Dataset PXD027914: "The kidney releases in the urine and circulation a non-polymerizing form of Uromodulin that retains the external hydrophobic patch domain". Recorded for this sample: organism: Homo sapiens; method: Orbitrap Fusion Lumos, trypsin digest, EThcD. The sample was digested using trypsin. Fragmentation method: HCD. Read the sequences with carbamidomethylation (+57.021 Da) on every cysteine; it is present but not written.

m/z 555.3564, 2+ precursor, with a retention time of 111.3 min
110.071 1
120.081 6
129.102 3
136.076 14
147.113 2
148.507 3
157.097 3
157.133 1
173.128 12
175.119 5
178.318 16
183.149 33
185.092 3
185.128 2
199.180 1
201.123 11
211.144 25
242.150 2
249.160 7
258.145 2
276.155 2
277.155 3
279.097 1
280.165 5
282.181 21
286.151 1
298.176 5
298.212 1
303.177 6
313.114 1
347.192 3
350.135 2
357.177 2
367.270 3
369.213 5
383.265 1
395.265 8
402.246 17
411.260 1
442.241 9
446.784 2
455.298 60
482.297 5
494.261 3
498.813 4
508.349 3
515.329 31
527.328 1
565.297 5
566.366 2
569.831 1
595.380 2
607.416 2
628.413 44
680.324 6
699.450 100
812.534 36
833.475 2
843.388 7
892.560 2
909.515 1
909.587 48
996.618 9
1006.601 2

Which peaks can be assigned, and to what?
175.12 y1 +R | 303.18 y2 +Q | 402.25 y3 +V | 515.33 y4 +L | 628.41 y5 +L | 699.45 y6 +A | 812.53 y7 +L | 909.59 y8 +P | 455.30 y8++ | 996.62 y9 +S | 498.81 y9++ | 201.12 b2 +IS | 298.18 b3 +P | 411.26 b4 +L | 482.30 b5 +A | 595.38 b6 +L | 286.15 y2-NH3 | 892.56 y8-NH3 | 446.78 y8-NH3++ | 280.17 b3-H2O | 173.13 a2 | 383.27 a4 | 157.10 int(SP-CO) | 157.13 int(LA-CO) | 183.15 int(PL-CO) | 185.09 int(SP) | 185.13 int(LA) | 211.14 int(PL) | 282.18 int(PLA) | 298.21 int(LAL) | 369.21 int(SPLA) | 395.27 int(PLAL) | 508.35 int(PLALL) | 607.42 int(PLALLV)

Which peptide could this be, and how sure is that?
#1 ISPLALLVQR, confident, 99%